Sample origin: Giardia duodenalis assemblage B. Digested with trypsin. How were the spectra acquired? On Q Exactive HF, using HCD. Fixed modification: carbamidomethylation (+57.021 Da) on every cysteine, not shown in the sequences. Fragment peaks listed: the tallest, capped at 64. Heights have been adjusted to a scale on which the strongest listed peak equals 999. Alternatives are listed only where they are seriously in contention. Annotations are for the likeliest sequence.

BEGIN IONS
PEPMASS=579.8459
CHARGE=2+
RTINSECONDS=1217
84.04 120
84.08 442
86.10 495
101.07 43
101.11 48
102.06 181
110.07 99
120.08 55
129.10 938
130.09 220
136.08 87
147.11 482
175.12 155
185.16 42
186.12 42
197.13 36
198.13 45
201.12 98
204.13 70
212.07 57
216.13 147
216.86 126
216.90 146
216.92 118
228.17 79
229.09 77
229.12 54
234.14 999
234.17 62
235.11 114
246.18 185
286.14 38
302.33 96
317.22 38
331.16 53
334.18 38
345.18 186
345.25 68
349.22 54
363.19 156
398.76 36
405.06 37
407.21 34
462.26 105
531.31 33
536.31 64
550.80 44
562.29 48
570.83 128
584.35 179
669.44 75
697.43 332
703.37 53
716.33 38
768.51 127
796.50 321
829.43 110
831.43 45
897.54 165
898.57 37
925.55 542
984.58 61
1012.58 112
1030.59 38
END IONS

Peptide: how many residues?
It contains 10 residues.

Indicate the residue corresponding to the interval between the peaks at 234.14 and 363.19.
The difference is 129.05, which corresponds to glutamate (E), residue mass 129.04.

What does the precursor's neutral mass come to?
1157.677 Da, i.e. (m/z − 1.00728) × 2.

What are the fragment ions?
84.04	immonium E-H2O
84.08	immonium K-NH3
86.10	immonium L/I
101.07	immonium Q
101.11	immonium K
102.06	immonium E
129.10	y1-H2O
130.09	y1-NH3
147.11	y1
201.12	int. VE-CO
216.13	y2-H2O
229.12	int. VE
234.14	y2
345.18	y3-H2O
349.22	b6 2+
363.19	y3
398.76	b7 2+
462.26	y4
584.35	b5
669.44	a6
697.43	b6
768.51	a7
796.50	b7
925.55	b8
984.58	y9-H2O
1012.58	b9

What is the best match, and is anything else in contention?
RLQSVIVESK (confidence 99%)

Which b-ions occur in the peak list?
b5, b6, b7, b8 and b9.

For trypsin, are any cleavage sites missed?
1, after R1.

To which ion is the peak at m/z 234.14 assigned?
m/z 234.14: y2, the last 2 residues (SK), charge 1+.

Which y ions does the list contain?
y1, y2, y3 and y4.